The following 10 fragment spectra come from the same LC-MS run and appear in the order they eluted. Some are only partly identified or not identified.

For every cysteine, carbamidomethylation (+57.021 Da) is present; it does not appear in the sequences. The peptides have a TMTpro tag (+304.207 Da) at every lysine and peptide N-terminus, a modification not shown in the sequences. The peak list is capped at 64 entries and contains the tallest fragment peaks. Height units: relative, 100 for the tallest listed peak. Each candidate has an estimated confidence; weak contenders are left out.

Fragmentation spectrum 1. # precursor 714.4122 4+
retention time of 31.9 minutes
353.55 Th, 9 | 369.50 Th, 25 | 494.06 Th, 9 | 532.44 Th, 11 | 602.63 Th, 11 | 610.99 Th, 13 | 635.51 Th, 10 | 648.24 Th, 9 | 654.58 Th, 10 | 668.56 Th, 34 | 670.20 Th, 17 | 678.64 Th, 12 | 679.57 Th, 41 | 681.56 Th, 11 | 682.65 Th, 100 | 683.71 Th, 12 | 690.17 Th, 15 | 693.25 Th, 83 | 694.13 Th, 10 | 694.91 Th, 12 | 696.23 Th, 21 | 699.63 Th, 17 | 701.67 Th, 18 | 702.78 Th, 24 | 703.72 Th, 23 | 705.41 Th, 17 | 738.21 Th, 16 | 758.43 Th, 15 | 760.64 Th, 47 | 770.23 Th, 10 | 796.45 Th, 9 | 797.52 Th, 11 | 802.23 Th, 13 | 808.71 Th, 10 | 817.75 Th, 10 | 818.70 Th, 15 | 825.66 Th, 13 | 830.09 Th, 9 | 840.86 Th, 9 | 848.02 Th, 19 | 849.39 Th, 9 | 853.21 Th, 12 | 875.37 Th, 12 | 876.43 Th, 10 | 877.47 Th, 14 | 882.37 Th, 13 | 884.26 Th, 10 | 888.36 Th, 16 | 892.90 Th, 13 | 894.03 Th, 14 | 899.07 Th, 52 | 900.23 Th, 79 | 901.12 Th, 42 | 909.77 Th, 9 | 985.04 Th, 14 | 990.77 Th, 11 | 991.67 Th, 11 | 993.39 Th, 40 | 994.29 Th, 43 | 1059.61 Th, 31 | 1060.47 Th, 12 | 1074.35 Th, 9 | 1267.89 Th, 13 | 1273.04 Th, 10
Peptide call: KPQEEDSPGPSTSSVLKR (prob. 90%)
Mods: only the fixed ones; Protein match: Selenoprotein S (SELENOS, Q9BQE4)
Annotated peaks:
y6: 993.39
y14(2+): 882.37
y17(2+): 1059.61
b1(2+): 369.50
b5(2+): 610.99
y10(2+) or b6(2+): 668.56
y12(2+) or b8(2+): 760.64

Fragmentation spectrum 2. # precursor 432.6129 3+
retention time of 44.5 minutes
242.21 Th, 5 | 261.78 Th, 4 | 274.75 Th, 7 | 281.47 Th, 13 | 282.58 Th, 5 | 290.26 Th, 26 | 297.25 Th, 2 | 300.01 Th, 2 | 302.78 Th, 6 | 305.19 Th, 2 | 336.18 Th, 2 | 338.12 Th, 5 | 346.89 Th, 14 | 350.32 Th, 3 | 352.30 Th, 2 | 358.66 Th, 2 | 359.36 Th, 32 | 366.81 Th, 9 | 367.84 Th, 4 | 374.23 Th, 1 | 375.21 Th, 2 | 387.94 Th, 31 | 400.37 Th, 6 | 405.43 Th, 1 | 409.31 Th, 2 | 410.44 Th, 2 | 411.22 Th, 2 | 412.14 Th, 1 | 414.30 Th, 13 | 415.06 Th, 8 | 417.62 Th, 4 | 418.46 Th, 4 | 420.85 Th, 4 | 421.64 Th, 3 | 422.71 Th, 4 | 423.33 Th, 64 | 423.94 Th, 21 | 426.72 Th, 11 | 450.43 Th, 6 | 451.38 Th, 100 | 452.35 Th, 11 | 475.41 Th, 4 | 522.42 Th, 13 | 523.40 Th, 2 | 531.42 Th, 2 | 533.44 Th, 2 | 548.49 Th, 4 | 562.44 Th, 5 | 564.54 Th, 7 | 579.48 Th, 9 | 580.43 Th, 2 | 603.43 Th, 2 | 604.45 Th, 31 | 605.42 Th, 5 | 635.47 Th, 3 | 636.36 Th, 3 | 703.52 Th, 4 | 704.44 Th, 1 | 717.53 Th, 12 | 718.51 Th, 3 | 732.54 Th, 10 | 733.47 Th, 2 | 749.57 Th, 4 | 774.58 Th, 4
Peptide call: LGEAGIK (prob. 75%); or STAPIAK (prob. 10%)
More than one sequence is compatible with the scan.
Annotated peaks under the best match:
y1: 451.38
y2: 564.54
y4(2+): 346.89
b1: 418.46
b2: 475.41
b3: 604.45
b5: 732.54
b5(2+): 366.81
b6(2+): 423.33
b6-H2O(2+): 414.30
parent-H2O(3+): 426.72
y1 13C: 452.35
b3 13C: 605.42
b5 13C: 733.47

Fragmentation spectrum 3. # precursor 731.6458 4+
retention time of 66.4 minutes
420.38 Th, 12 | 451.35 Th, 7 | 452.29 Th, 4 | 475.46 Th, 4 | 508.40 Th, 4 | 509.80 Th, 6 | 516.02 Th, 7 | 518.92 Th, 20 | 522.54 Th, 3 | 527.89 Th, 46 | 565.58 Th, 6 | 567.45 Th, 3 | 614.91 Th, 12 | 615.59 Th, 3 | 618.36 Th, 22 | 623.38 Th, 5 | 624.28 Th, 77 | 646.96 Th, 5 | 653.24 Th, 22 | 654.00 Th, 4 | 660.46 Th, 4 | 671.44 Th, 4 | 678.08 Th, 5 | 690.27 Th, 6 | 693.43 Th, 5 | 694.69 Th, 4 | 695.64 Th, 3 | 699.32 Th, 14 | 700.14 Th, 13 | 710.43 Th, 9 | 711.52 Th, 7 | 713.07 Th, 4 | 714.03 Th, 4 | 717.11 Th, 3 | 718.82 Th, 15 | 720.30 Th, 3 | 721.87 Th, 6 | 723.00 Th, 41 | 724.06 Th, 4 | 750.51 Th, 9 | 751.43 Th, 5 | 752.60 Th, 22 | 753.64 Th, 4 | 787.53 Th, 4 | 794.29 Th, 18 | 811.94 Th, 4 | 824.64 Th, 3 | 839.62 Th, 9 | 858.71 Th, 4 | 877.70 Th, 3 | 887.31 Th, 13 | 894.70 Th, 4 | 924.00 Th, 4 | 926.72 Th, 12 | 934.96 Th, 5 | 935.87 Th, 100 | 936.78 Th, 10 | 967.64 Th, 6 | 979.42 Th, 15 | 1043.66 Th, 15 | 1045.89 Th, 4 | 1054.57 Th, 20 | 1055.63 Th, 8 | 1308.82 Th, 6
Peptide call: FNGESQSPGESGTIVVTLNNHK (prob. 99%)
Mods: only the fixed ones; Protein match: Sentrin-specific protease 5 (SENP5, Q96HI0)
Annotated peaks:
y1: 451.35
y8(2+): 614.91
y11(2+): 750.51
y12(2+): 794.29
y13(2+): 858.71
y14(2+): 887.31
y15(2+): 935.87
y15(3+): 624.28
y16(2+): 979.42
y16(3+): 653.24
b3: 623.38
b4: 752.60
b5: 839.62
b5(2+): 420.38
b6: 967.64
b7: 1054.57
b7(2+): 527.89
y15-H2O(2+): 926.72
b4 13C: 753.64
b7 13C: 1055.63

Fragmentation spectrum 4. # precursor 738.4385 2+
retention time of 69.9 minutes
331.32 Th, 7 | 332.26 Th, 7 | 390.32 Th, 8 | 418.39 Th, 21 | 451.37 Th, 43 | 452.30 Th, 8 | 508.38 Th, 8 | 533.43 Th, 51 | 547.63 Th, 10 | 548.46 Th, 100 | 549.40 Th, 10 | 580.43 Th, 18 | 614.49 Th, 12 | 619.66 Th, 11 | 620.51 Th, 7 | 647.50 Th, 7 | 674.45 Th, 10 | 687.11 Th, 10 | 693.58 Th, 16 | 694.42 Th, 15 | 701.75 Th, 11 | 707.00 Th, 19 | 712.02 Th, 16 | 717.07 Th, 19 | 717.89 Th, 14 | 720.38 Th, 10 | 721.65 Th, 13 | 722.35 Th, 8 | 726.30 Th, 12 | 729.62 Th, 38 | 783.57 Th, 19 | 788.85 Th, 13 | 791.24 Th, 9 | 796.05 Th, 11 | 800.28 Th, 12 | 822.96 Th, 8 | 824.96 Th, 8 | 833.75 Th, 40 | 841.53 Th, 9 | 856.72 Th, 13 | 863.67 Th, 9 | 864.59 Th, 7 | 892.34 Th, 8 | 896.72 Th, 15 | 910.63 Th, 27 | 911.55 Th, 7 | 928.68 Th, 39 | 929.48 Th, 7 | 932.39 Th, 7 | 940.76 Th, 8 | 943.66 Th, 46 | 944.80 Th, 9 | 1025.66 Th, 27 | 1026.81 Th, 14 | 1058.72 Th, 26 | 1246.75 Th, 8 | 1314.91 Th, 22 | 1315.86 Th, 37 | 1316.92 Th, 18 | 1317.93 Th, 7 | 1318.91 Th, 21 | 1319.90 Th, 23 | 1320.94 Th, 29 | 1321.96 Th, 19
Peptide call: IDSYLEK (prob. 99%)
Mods: only the fixed ones; Protein match: Tetratricopeptide repeat protein 27 (TTC27, Q6P3X3)
Annotated peaks:
y1: 451.37
y2: 580.43
y3: 693.58
y4: 856.72
y5: 943.66
y6: 1058.72
b1: 418.39
b2: 533.43
b4: 783.57
b5: 896.72
b6: 1025.66
a1: 390.32
parent-H2O(2+): 729.62
y1 13C: 452.30
y5 13C: 944.80
b6 13C: 1026.81

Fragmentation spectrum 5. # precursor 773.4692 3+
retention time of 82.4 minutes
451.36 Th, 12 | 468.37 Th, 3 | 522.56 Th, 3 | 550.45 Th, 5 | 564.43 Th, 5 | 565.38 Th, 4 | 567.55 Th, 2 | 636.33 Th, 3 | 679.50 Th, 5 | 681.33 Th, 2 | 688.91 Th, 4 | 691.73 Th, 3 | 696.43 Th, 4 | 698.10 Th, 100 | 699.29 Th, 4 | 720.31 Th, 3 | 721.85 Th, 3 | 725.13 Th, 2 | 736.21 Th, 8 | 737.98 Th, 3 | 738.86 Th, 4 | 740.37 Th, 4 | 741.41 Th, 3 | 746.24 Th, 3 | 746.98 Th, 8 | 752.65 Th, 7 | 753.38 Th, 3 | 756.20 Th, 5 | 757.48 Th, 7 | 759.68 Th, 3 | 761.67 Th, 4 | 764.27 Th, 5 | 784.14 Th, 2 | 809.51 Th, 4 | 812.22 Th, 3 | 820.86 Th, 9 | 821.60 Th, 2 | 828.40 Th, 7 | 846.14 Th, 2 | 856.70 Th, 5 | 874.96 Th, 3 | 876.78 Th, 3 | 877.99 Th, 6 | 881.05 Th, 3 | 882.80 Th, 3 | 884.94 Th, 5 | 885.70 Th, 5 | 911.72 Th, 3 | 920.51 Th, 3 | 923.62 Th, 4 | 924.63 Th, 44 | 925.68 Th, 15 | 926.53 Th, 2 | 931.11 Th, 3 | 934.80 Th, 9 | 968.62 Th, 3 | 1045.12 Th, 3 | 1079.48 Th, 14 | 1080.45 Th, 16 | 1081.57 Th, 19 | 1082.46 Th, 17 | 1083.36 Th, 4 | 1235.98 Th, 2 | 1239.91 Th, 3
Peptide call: YVELDPSKVEVK (prob. 99%)
Mods: only the fixed ones
Annotated peaks:
y1: 451.36
y2: 550.45
y3: 679.50
y7(2+): 698.10
b1: 468.37
b2: 567.55
b3: 696.43
b4: 809.51
b5: 924.63
b9(2+): 820.86
b11(2+): 934.80
b5 13C: 925.68

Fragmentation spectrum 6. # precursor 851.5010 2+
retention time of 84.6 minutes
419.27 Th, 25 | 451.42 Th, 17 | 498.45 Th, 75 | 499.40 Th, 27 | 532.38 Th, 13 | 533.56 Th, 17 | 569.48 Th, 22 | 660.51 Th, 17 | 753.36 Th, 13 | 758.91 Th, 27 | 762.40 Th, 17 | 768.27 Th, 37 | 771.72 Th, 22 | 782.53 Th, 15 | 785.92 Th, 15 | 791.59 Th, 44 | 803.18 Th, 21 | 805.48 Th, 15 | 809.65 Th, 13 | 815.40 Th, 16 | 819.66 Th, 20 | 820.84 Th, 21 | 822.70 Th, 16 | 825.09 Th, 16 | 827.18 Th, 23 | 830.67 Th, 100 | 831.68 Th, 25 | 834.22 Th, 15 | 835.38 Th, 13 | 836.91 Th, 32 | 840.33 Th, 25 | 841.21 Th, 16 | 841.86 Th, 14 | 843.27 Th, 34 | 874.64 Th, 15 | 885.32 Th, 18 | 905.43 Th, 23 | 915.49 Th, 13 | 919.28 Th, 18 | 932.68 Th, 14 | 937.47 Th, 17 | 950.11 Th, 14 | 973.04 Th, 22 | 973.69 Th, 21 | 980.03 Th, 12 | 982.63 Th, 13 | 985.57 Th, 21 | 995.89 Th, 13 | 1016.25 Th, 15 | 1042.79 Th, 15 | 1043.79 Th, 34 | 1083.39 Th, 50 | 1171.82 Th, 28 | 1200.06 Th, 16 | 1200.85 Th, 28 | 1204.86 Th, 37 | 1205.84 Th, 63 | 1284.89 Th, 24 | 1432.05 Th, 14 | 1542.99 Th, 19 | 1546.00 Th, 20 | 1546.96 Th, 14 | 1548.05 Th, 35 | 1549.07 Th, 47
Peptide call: NIQGTITGDILPR (prob. 90%)
Mods: only the fixed ones; Protein match: Small subunit processome component 20 homolog (UTP20, O75691)
Annotated peaks:
y4: 498.45
y7: 771.72
y9: 985.57
y10: 1042.79
b1: 419.27
b2: 532.38
b3: 660.51
b9: 1204.86
y4 13C: 499.40

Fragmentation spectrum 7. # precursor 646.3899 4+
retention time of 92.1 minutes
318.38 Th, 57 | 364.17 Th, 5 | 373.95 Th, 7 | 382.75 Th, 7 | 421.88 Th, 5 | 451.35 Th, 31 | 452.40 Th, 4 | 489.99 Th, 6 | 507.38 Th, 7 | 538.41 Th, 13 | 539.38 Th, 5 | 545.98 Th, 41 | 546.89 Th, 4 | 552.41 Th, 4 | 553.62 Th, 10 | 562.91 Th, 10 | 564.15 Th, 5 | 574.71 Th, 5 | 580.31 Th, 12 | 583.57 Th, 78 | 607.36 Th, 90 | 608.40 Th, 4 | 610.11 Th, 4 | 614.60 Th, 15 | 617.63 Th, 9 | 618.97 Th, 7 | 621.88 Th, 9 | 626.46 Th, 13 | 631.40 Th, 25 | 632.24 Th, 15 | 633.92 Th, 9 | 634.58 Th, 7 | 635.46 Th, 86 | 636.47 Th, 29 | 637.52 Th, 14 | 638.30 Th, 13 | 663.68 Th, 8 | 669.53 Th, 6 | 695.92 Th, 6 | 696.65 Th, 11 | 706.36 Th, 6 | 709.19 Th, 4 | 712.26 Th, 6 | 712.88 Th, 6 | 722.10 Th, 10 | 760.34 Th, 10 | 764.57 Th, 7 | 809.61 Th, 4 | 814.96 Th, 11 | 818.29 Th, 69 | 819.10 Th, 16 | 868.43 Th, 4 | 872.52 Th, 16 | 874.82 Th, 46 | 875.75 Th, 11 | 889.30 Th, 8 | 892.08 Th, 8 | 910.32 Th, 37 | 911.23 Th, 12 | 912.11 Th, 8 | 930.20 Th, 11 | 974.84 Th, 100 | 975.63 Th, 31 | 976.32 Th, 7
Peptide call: KLQLGIEEDLAEPSK (prob. 99%)
Mods: only the fixed ones; Protein match: Ubiquitin carboxyl-terminal hydrolase 48 (USP48, Q86UV5)
Annotated peaks:
y1: 451.35
y2: 538.41
y3: 635.46
y3(2+): 318.38
y4: 764.57
b3(2+): 489.99
b6(2+): 631.40
b8(2+): 760.34
b9(2+): 818.29
b10(2+): 874.82
b11(2+): 910.32
b12(2+): 974.84
y1 13C: 452.40
y2 13C: 539.38
y3 13C: 636.47

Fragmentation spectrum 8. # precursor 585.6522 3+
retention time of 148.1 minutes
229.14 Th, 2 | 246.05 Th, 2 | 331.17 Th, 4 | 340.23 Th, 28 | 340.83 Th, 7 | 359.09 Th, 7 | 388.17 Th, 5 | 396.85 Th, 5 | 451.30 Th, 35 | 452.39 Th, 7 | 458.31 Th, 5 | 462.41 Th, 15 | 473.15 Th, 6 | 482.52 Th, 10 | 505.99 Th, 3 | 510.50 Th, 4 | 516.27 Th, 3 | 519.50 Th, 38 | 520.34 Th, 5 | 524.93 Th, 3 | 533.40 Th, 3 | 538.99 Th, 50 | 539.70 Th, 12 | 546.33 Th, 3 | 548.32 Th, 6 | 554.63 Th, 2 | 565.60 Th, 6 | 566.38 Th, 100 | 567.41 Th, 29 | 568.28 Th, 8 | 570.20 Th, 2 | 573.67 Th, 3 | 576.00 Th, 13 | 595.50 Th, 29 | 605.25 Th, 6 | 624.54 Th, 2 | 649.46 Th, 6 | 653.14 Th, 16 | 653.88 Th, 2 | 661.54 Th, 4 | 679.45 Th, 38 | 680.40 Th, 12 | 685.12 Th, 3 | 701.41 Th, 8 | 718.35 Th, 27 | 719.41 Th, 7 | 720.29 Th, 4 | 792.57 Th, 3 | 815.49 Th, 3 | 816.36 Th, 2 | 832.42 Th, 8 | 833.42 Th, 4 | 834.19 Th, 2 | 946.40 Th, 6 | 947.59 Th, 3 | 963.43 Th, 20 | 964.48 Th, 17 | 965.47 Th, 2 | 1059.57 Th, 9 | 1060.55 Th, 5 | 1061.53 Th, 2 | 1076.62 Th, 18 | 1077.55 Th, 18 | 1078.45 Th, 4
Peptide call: MENYSFLDK (prob. 90%)
Mods: only the fixed ones; Protein match: Isoform 2 of Malignant T-cell-amplified sequence 1 (MCTS1, Q9ULC4-2)
Annotated peaks:
y1: 451.30
y2: 566.38
y3: 679.45
b7(2+): 595.50
b8(2+): 653.14
y3(2+) or b3(2+): 340.23
y6(2+) or b6(2+): 538.99
y6-NH3 or b6-NH3: 1059.57
y6 or b6: 1076.62
y1 13C: 452.39
y2 13C: 567.41
y3 13C: 680.40

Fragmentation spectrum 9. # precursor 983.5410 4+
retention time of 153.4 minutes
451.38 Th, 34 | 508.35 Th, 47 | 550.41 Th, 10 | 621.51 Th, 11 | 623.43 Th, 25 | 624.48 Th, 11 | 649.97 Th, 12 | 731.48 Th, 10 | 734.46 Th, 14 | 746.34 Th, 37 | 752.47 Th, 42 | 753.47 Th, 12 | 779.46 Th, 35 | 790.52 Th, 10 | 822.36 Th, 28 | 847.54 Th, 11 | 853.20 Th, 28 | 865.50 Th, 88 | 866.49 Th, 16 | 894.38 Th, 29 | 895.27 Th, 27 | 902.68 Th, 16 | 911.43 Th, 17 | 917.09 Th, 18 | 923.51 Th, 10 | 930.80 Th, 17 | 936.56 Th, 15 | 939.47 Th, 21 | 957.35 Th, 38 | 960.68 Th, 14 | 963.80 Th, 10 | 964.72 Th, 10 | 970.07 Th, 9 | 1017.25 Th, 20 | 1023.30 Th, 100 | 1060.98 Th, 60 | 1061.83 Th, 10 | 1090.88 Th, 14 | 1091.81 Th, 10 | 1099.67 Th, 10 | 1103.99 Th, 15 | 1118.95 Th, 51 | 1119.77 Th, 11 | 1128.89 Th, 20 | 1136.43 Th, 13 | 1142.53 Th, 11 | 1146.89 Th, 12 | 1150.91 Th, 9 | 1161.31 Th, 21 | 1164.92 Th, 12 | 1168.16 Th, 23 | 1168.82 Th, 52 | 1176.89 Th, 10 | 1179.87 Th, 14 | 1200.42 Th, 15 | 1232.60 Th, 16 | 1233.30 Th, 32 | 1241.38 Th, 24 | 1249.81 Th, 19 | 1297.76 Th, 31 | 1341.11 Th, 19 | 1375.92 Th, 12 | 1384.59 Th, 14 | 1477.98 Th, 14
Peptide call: GQPAIIDGELYNEVKVEESSWLIEDGK (prob. 90%)
Mods: only the fixed ones; Protein match: Nuclear migration protein nudC (NUDC, Q9Y266)
Annotated peaks:
y1: 451.38
y2: 508.35
y3: 623.43
y4: 752.47
y5: 865.50
b13(2+): 853.20
b14(2+): 902.68
b15(2+): 1118.95
b16(2+): 1168.16
b17(2+): 1232.60
b19(2+): 1341.11
b20(2+): 1384.59
y5-H2O: 847.54
y4-H2O or y10(2+): 734.46
y3 13C: 624.48
y5 13C: 866.49

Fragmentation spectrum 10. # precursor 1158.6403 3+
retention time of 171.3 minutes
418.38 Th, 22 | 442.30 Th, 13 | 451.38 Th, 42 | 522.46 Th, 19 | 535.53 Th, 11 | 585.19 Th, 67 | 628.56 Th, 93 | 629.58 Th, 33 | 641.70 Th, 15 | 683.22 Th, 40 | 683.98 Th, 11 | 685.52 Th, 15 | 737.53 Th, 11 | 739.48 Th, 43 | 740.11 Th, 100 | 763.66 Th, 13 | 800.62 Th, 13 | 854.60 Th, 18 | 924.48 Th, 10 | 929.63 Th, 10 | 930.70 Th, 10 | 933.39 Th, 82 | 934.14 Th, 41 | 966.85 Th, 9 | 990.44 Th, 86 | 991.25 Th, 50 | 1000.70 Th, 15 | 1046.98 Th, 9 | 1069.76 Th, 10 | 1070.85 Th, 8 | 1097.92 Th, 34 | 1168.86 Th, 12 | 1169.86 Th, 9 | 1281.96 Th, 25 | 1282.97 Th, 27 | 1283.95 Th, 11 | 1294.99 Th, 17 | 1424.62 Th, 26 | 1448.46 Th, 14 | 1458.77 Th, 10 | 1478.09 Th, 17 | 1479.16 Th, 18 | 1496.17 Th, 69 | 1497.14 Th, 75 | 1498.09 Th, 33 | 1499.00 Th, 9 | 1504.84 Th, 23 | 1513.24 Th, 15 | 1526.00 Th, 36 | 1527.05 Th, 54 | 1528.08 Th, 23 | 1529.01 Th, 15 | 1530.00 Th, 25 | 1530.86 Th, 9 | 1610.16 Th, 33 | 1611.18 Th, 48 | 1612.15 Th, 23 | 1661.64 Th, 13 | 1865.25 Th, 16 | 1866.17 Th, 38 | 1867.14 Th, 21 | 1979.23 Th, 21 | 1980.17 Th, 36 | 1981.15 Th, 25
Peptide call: LPIPESQVITINPELPVEEAAEDYAK (prob. 99%)
Mods: only the fixed ones; Protein match: 6-phosphogluconolactonase (PGLS, O95336)
Annotated peaks:
y1: 451.38
y2: 522.46
y3: 685.52
y4: 800.62
y5: 929.63
y6: 1000.70
y11: 1526.00
y11(2+): 763.66
y14: 1865.25
y14(2+): 933.39
y15: 1979.23
y15(2+): 990.44
y16(2+): 1046.98
b1: 418.38
b3: 628.56
b7: 1069.76
b7(2+): 535.53
b8: 1168.86
b8(2+): 585.19
b9: 1281.96
b9(2+): 641.70
b11: 1496.17
b12: 1610.16
b11-H2O: 1478.09
b11-NH3: 1479.16
b3 13C: 629.58
b7 13C: 1070.85
b8 13C: 1169.86
b11 13C: 1497.14

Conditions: Material from Homo sapiens was analysed. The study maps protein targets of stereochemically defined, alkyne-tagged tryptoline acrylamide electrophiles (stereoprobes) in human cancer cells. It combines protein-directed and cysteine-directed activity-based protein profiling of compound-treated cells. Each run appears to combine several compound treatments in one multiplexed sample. Sample conditions: strain: Ramos; material: cells. The digestion used trypsin. The peptide ions were fragmented by CID. MS2 resolution: low (0.5 m/z tolerance).